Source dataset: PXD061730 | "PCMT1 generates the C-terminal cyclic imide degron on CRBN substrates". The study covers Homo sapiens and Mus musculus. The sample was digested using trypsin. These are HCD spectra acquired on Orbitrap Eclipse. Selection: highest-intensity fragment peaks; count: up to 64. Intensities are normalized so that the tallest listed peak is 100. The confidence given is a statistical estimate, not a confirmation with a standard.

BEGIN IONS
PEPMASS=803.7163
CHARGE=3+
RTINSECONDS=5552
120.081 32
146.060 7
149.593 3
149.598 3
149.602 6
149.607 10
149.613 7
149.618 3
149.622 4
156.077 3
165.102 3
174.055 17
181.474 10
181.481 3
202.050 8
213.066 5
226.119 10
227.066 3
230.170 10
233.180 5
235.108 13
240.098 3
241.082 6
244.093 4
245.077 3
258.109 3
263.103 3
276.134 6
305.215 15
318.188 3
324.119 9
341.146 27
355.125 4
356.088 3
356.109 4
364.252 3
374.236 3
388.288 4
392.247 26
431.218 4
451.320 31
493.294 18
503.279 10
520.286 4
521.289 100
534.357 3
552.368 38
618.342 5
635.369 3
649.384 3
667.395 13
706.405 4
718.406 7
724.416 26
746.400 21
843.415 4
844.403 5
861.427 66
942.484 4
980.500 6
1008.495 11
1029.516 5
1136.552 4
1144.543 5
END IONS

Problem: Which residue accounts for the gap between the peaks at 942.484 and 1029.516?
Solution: Peak-to-peak difference 87.032; matches serine (S), residue mass 87.032.

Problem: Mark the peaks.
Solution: 120.081: immonium F; 226.119: int. PQ; 227.066: int. ED-18; 235.108: int. DF-28; 240.098: int. QE-18; 244.093: int. QD; 245.077: int. ED; 258.109: int. QE; 263.103: int. DF; 276.134: int. FQ; 305.215: intact tag; 341.146: int. PQD; 364.252: a1; 392.247: b1; 451.320: y1; 493.294: a2; 503.279: b2-18; 521.289: b2; 534.357: y2-18; 552.368: y2; 618.342: b3; 649.384: y3-18; 667.395: y3; 706.405: y4-18; 718.406: a4; 724.416: y4; 746.400: b4; 843.415: b5-18; 844.403: b5-17; 861.427: b5; 942.484: y5; 980.500: a6; 1008.495: b6; 1029.516: y6; 1136.552: b7; 1144.543: y7

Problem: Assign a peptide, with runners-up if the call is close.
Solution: [TMTpro]-SEPQDFQEDSW[Dioxidation]GDTK[TMTpro]
Probability correct: 90%

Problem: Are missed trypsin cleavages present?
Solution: Missed cleavages: none.

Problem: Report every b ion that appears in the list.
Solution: b1, b2, b3, b4, b5, b6 and b7.

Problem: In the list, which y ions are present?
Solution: y1, y2, y3, y4, y5, y6 and y7.

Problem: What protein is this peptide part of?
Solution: Microtubule-associated protein 1A (Map1a, Q9QYR6, Mus musculus), residues 1014 to 1028.